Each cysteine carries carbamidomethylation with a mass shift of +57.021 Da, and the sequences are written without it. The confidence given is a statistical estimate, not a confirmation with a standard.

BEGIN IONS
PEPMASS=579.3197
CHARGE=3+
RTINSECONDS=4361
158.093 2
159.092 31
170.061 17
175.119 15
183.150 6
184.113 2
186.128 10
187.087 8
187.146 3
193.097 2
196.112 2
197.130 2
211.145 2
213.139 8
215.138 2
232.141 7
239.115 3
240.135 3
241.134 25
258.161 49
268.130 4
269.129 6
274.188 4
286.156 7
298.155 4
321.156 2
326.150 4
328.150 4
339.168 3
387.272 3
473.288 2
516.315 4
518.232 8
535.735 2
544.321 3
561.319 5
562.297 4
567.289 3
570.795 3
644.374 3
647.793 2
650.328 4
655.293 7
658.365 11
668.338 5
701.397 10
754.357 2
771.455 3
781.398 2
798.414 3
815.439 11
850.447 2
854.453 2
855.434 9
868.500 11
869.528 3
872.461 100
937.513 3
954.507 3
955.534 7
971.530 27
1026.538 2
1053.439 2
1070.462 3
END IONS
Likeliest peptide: HTLTNTLSPINAANLR
Match confidence: 90%
Mass error: -0.2 ppm | Explained intensity: 14% | Bonds covered: 10 of 15 | Organism: Bombyx mori | Stretches of unproven order: H1-T2, L3-N5, A13-L15
Labelled peaks: 158.093 -> y_1-NH3+, 175.119 -> y_1+, 239.115 -> b_2+, 473.288 -> y_4+, 544.321 -> y_5+, 567.289 -> b_5+, 650.328 -> b_6-H2O+, 658.365 -> y_6+, 668.338 -> b_6+, 771.455 -> y_7+, 850.447 -> b_8-H2O+, 868.500 -> y_8+, 955.534 -> y_9+

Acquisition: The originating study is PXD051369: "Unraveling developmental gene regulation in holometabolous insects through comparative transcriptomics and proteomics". Taxon: Bombyx mori. The sample: material: whole animal; time: pupa, day 3 post-pupation; stage: pupa. The proteins underwent trypsin digestion. Instrument: Orbitrap Exploris 480; fragmentation: HCD.